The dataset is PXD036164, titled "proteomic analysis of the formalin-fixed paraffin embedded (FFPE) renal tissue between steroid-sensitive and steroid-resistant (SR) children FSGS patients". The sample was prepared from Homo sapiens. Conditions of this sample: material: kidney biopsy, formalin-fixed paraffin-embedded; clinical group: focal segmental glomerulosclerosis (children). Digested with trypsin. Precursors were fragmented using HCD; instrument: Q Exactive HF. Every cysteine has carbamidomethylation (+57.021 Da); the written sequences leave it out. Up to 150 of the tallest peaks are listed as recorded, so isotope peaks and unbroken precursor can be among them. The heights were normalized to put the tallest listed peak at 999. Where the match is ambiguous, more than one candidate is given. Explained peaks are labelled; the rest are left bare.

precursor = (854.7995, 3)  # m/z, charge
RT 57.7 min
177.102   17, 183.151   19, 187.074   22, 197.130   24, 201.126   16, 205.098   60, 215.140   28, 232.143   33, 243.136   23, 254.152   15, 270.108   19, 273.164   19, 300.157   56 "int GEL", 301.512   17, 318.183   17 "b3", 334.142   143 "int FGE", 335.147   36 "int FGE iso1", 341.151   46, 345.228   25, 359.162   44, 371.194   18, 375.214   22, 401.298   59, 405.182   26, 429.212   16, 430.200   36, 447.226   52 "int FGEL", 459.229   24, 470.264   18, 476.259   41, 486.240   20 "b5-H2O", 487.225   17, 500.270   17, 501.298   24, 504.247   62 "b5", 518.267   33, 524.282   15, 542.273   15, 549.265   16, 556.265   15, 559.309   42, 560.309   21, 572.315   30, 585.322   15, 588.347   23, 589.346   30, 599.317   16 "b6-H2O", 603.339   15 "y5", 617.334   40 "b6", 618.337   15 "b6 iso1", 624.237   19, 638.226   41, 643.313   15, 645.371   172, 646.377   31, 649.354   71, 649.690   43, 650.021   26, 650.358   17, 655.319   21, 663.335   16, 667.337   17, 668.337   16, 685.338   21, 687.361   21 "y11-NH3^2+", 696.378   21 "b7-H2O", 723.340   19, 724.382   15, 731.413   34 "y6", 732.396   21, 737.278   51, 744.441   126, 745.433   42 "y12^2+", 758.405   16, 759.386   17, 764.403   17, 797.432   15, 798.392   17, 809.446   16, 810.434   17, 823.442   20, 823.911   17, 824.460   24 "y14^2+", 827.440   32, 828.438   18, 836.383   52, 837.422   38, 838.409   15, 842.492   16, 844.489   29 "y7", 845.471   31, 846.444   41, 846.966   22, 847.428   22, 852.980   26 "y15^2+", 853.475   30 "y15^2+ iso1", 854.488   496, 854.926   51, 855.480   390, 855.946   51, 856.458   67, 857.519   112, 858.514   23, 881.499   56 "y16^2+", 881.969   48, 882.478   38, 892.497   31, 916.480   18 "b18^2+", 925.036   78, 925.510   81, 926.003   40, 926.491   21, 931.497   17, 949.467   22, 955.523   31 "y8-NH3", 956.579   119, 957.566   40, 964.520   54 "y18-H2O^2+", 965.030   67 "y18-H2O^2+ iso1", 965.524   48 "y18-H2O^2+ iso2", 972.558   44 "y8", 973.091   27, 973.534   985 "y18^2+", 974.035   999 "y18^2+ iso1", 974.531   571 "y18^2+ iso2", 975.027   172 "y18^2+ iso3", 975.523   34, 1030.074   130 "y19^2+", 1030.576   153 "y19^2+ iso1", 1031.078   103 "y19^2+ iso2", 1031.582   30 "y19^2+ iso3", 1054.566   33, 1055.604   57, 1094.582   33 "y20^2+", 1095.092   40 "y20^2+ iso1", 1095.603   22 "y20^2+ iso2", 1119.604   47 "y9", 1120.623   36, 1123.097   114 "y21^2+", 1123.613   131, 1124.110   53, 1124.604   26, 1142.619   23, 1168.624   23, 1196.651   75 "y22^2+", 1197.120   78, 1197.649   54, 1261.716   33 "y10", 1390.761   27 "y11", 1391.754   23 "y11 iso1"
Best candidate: AVFGELPSGGGTVEK[Methyl]FQLQSDLLR 0.80 / AVFGELPSGGGTVE[Methyl]KFQLQSDLLR 0.10
Same sequence; the site is what is uncertain.
Organism: Homo sapiens
Precursor neutral mass: 2561.377 Da